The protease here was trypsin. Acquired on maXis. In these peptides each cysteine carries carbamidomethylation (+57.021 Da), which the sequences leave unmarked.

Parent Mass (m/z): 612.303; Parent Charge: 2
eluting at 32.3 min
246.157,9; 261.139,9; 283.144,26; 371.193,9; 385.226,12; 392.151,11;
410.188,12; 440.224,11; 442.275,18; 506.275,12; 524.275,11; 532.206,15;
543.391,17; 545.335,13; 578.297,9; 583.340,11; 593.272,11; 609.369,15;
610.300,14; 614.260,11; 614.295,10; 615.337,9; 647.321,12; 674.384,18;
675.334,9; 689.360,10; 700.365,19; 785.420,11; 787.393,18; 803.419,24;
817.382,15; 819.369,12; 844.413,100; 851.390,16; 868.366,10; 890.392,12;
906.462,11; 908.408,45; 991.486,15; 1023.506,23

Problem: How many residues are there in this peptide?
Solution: The peptide has 11 residues.

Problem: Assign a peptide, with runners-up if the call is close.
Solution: EAGYEESLVAR
Confidence: 0.90
Also possible: none

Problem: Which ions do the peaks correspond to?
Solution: {"246.157": "y(2)", "545.335": "y(5)", "674.384": "y(6)", "803.419": "y(7)", "1023.506": "y(9)", "785.420": "y(7)-H2O", "532.206": "b(5)-H2O"}

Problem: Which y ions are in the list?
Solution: y2, y5, y6, y7 and y9.